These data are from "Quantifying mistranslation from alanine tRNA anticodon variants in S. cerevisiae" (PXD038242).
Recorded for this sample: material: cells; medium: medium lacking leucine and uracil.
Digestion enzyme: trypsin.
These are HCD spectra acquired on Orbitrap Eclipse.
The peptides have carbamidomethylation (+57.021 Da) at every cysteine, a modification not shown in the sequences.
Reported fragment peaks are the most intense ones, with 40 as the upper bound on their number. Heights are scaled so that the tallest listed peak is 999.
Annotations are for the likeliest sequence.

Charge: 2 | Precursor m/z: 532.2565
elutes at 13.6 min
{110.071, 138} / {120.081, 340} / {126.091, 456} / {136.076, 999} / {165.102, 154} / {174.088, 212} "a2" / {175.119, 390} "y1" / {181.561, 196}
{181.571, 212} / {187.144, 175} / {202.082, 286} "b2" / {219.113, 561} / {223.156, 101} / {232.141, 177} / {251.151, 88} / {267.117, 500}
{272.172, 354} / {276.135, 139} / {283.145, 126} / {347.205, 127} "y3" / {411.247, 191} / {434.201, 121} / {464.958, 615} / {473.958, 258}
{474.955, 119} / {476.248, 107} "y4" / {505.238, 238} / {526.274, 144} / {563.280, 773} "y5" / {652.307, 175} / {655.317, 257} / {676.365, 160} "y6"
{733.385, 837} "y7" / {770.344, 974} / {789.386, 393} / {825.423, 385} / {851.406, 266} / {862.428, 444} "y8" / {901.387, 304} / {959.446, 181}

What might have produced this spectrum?
NSEGISEATR 99%
Further peaks fit a co-eluting peptide: YMDEDVHR, charge 2, m/z 532.73; its peaks: y3 411.25, y4 526.27, y5 655.32, y6 770.34, y7 901.39